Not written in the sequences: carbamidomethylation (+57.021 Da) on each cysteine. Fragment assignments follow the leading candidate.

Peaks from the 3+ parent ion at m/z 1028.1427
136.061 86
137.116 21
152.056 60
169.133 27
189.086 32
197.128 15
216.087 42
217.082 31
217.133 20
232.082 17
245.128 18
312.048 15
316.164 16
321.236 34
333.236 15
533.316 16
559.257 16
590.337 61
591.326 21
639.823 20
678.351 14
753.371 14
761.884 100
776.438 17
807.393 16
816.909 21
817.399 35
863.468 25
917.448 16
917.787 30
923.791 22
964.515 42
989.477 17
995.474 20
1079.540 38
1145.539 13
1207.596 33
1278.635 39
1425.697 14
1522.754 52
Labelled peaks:
ion	m/z
y2 +R[+10.0083]K[+8.0142]	321.236
y4 +PD	533.316
y5 +G	590.337
y7 +SV	776.438
y8 +S	863.468
y9 +T	964.515
y10 +D	1079.540
y11 +Q	1207.596
y12 +A	1278.635
y12(2+)	639.823
y13 +F	1425.697
y14 +P	1522.754
y14(2+)	761.884
b2 +SE	217.082
b6	678.351
b7 +E	807.393
y1-18	137.116
y14-17(2+)	753.371
y15-18(2+)	816.909
y15-17(2+)	817.399
a2	189.086
precursor-98(3+)	995.474
internal-PV-28	169.133
internal-PV	197.128
internal-PF-28	217.133
internal-PF	245.128
internal-PFA	316.164
internal-PVK[+8.0142]	333.236
internal-PFAQD	559.257
internal-PVK[+8.0142]EE	591.326
First choice: SEPVK[+8.0142]EES[+79.9663]SELEQPFAQDTSSVGPDR[+10.0083]K[+8.0142]
Reliability: 0.55
Alternative assignments: SEPVK[+8.0142]EESS[+79.9663]ELEQPFAQDTSSVGPDR[+10.0083]K[+8.0142], probability 0.45
Localization is not certain.

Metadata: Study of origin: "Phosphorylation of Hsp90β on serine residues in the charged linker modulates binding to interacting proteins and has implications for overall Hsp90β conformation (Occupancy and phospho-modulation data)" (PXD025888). The origin of the sample is Homo sapiens. Note that the instrument was Orbitrap Fusion.